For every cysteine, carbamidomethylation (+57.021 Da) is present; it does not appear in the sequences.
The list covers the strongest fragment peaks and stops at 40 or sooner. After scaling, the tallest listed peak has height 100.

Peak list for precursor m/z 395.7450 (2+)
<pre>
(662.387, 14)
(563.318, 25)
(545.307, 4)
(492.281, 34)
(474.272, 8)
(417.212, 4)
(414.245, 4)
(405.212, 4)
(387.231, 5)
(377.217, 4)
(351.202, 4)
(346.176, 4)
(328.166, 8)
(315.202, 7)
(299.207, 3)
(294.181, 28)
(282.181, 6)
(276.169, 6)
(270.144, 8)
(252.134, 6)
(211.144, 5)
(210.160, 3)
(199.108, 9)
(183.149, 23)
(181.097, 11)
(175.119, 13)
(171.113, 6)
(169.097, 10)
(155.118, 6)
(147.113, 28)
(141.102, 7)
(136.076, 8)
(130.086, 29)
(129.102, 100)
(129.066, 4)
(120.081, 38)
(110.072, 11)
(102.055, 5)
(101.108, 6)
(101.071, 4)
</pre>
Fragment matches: y(1) +K = 147.113, y(2) +F = 294.181, y(4) +PT = 492.281, y(5) +A = 563.318, y(6) +V = 662.387, b(3) +KVA = 299.207, y(1)-H2O = 129.102, y(1)-NH3 = 130.086, y(2)-H2O = 276.169, y(3)-H2O = 377.217, y(4)-H2O = 474.272, y(5)-H2O = 545.307, b(2)-H2O = 210.160, b(2)-NH3 = 211.144, b(3)-NH3 = 282.181, a(1) = 101.108, prec-NH3²⁺ = 387.231, int. AP-CO = 141.102, int. AP = 169.097, int. VA = 171.113, int. PT-H2O = 181.097, int. PT = 199.108, int. APT-H2O = 252.134, int. APT = 270.144, int. PTF-H2O = 328.166, int. PTF = 346.176, int. APTF = 417.212, imm F = 120.081
Sequence: KVAPTFK
Probability: 99%
Molecular formula: C38H63N9O9; Mass error: +0.7 ppm; Backbone bonds with an ion: 5 of 6; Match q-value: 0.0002; From protein: NAD(P)H-quinone oxidoreductase subunit H (ndhH, Q31ME6); Residues: 315-321; Stretches of unproven order: P4-T5

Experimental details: Sample from Synechococcus elongatus PCC 7942 = FACHB-805. The study examines how thylakoid membranes and photosynthetic complexes are formed in the cyanobacterium Synechococcus elongatus PCC 7942. Thylakoid biogenesis was modulated by light: cultures were grown 14 days under growth light or high light, then the high-light culture was moved to low light for 5 days. Thylakoid membrane proteomes were compared across these stages by label-free quantification. Conditions of this sample: strain: PCC 7942; material: isolated thylakoid membranes; genotype: wild type; medium: BG11; treatment: growth light (40 µmol photons m-2 s-1); time: 14 days. Protease for the digest: trypsin. Instrument | Q Exactive.